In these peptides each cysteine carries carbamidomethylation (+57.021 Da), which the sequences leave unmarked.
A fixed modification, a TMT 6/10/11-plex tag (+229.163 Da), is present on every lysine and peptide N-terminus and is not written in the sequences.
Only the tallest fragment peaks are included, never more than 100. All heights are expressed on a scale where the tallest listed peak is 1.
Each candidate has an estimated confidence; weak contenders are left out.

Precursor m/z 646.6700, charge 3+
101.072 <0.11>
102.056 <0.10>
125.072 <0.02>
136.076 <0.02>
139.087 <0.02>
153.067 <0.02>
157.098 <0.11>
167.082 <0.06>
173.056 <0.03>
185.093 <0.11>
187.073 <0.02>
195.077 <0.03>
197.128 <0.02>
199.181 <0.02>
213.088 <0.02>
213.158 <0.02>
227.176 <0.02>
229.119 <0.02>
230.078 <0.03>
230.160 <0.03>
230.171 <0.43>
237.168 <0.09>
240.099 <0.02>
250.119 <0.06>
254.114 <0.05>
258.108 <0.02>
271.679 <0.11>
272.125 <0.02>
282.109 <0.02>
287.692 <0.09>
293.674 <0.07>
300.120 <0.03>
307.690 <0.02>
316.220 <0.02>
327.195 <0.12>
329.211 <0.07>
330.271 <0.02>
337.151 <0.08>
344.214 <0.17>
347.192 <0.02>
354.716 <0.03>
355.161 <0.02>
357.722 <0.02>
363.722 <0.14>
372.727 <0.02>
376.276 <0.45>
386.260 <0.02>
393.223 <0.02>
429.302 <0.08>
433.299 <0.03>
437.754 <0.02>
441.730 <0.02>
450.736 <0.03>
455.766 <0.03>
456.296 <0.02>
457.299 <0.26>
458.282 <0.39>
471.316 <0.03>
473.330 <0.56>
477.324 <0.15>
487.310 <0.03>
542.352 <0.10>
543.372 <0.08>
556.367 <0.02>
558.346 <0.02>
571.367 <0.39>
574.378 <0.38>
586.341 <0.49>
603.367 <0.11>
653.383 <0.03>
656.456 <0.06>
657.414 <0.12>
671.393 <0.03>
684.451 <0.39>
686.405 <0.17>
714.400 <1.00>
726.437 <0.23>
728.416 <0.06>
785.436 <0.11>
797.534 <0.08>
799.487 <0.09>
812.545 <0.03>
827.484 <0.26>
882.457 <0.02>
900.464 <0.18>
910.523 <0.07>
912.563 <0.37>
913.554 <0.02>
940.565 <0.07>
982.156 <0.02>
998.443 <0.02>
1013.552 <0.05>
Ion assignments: 376.276 = y1 +K, 473.330 = y2 +P, 237.168 = y2 2+, 344.214 = b2 +GG, 316.220 = a2, 101.072 = immonium Q, 102.056 = immonium E, 230.171 = tag ion
Sequence: GGWALAQT(+79.97)ENQPK
Confidence: 90%
Chemical formula: C77[13C]8H135N20[15N]2O27P
Monoisotopic mass: 1936.9814 Da
Precursor mass error: +3.5 ppm
Matched intensity: 20%
Bonds covered: 3 of 12
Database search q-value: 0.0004
Protein: Docking protein 1 (Dok1, P97465)
Residues: 122-134
Measured neutral mass: 1936.988 Da
Order not fixed by the main ion series: G1-G2, W3-Q11

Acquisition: Taxon: Mus musculus. Recorded for this sample: method: TMT labelled, phosphopeptide enrichment, LC-MS/MS. Enzyme used for proteolysis: trypsin. Fragmentation mode: HCD.